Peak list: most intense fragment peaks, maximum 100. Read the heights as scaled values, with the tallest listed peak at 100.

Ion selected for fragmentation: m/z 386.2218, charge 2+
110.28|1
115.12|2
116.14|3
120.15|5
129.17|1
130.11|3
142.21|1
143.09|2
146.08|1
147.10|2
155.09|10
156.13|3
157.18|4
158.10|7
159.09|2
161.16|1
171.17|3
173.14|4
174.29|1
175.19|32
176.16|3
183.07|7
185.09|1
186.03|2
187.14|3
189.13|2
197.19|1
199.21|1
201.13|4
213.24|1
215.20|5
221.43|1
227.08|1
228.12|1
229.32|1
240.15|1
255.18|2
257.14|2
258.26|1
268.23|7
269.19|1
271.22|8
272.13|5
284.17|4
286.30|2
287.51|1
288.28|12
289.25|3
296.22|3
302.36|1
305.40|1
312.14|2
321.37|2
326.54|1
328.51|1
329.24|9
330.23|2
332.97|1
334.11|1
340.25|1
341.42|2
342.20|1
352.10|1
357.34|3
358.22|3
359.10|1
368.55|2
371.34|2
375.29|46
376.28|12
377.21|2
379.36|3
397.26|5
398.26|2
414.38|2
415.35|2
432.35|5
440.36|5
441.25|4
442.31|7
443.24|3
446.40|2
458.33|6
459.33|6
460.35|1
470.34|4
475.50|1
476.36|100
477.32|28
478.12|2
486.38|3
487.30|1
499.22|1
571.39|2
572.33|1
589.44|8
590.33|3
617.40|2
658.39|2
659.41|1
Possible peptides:
- [-17.0265]-QAITSLR [firm]
PTMs: cyclisation to pyroglutamate on the N-terminus
Monoisotopic mass: 770.4287 Da
Error: +0.5 ppm
Ion assignments: 476.36 y4, 375.29 y3, 175.19 y1, 477.32 y4+i, 376.28 y3+i, 288.28 y2, 155.09 a2, 271.22 y2-NH3, 589.44 y5, 183.07 b2, 268.23 a3, 458.33 y4-H2O, 397.26 b4, 157.18 y1-H2O, 296.22 b3, 590.33 y5+i, 379.36 b4-H2O, 571.39 y5-H2O, 398.26 b4+i

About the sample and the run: For digestion, trypsin was used. Instrument: Orbitrap Fusion; fragmentation: HCD. Fragment tolerance: 0.5 m/z.